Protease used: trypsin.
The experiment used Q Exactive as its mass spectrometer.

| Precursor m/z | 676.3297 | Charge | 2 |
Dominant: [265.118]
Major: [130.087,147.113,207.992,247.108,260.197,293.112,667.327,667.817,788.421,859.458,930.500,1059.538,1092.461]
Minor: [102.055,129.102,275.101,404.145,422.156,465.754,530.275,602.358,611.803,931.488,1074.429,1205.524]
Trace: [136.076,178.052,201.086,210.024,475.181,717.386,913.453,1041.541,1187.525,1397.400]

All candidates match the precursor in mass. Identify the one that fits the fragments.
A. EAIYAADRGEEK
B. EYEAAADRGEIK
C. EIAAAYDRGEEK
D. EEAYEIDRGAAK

Answer: B (EYEAAADRGEIK). The b and y ion matches total 4 for A, 15 for B, 3 for C and 4 for D.

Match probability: 99%
Assignments: a1 at 102.055, y1-H2O at 129.102, y1-NH3 at 130.087, immonium Y at 136.076, y1 at 147.113, internal-EA at 201.086, y2 at 260.197, a2 at 265.118, b2-H2O at 275.101, b2 at 293.112, b3-H2O at 404.145, b3 at 422.156, y9++ at 465.754, b4-H2O at 475.181, y10++ at 530.275, y5 at 602.358, y11++ at 611.803, p-H2O++ at 667.327, p-NH3++ at 667.817, y6 at 717.386, y7 at 788.421, y8 at 859.458, y9 at 930.500, y10-H2O at 1041.541, y10 at 1059.538, b10-H2O at 1074.429, b10 at 1092.461, b11-H2O at 1187.525, b11 at 1205.524